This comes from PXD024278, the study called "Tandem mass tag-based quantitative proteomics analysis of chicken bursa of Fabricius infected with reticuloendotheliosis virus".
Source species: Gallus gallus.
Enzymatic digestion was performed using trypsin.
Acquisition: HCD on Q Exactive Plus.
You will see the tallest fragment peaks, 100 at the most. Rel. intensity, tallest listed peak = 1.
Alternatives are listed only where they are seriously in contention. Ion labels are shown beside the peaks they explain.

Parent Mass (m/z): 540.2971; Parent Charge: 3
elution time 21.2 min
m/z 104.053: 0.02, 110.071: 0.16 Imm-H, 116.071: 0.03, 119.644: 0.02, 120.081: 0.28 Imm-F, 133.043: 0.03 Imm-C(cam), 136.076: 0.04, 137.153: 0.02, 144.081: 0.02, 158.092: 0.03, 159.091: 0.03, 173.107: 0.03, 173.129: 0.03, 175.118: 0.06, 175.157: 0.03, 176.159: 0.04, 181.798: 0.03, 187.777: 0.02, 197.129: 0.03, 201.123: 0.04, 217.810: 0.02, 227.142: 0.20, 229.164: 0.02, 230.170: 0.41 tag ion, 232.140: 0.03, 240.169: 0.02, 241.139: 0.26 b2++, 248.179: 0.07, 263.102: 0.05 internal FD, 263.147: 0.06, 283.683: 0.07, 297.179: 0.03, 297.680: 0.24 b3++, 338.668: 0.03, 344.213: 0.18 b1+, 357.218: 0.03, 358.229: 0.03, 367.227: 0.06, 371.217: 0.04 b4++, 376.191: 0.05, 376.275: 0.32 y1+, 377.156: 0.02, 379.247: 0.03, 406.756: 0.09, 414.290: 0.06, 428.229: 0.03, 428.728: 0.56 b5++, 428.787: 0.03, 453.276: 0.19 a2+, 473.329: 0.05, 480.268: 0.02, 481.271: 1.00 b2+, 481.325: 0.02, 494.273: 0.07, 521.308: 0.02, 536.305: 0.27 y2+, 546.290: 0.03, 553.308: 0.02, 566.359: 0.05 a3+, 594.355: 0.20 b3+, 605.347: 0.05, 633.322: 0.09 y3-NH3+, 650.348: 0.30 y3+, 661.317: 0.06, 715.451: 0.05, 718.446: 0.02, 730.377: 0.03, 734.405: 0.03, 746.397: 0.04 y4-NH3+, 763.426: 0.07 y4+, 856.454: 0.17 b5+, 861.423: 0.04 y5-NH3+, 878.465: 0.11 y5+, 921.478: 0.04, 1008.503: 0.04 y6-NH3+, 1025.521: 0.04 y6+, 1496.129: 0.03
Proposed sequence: [TMT6plex]-NHLFDLNC[Carbamidomethyl]K[TMT6plex], probability 0.99
Mods: a TMT 6/10/11-plex tag on the N-terminus, carbamidomethylation on C8 and a TMT 6/10/11-plex tag on K9
Matched intensity: 71%
Protein match: PHD finger protein 3 (PHF3, A0A8V0X5R8)
Organism: Gallus gallus
Observed mass: 1617.869 Da
Order not fixed by the main ion series: none